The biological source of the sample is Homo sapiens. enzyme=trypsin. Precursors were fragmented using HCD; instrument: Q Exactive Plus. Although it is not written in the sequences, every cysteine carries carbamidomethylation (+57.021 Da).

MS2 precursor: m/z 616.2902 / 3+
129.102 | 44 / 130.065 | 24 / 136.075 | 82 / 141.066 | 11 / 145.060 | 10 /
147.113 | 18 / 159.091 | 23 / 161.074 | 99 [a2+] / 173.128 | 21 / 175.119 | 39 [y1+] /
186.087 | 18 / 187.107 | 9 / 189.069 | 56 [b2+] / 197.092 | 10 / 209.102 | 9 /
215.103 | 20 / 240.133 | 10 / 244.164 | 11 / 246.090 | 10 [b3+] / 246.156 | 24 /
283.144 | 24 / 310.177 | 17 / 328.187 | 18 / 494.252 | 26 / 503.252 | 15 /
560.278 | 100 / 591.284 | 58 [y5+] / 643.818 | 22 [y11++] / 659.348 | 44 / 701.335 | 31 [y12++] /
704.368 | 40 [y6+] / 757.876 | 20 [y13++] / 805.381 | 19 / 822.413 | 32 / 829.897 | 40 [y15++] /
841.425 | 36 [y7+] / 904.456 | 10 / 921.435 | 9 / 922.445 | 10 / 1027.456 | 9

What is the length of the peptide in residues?
Residue count: 17.

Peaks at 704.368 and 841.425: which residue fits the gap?
A difference of 137.057 is observed; it matches histidine (H), residue mass 137.059.

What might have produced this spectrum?
* GMGSLDAMDKHLSSQNR (confidence 99%)

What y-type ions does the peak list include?
y1, y5, y6, y7, y11, y12, y13 and y15.

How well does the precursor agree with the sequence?
Computed m/z 616.2893, giving +1.4 ppm error.